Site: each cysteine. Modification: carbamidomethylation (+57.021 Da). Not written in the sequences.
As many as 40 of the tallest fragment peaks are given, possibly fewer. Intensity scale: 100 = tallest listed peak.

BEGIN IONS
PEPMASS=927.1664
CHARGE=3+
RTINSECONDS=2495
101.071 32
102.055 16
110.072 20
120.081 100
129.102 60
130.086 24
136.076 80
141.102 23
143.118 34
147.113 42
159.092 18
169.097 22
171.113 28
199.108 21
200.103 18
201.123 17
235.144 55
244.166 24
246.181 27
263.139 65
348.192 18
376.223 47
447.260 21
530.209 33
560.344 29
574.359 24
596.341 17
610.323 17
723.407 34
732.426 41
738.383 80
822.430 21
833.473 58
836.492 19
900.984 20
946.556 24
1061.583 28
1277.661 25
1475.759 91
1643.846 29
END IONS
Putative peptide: YVLLAYLTAQPAPTSEDLTSATNIVK - almost certain, 98%
Modifications: none; Formula: C126H203N29O41; Calculated monoisotopic mass: 2778.4691 Da; Mass error: +3.0 ppm; Bond coverage: 15 of 25; Protein: Alpha-2-macroglobulin (A2M, P01023); Position in protein: 1211-1236; Taxon: Homo sapiens; Observed mass: 2778.477 Da; Order taken from the database: Y1-V2, L4-A5, T8-Q10, P11-A12, P13-T14, S15-E16, S20-A21, T22-I24
Ions assigned: Imm-Q 101.071; Imm-E 102.055; y1-H2O 129.102; y1-NH3 130.086; Imm-Y 136.076; int. PA-CO 141.102; y1 147.113; int. PA 169.097; int. PT-CO 171.113; int. PT 199.108; int. AQ 200.103; a2 235.144; y2 246.181; b2 263.139; int. LAY 348.192; b3 376.223; int. PTSED 530.209; b5 560.344; y5 574.359; b6 723.407; y7 732.426; y14 2+ 738.383; y16 2+ 822.430; y8 833.473; b7 836.492; y9 946.556; y10 1061.583; y12 1277.661; y14 1475.759; y16 1643.846

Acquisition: Sample from Homo sapiens. Sample conditions: material: blood plasma; clinical group: obesity; extract: undepleted plasma digest. Note that fragmentation was by HCD.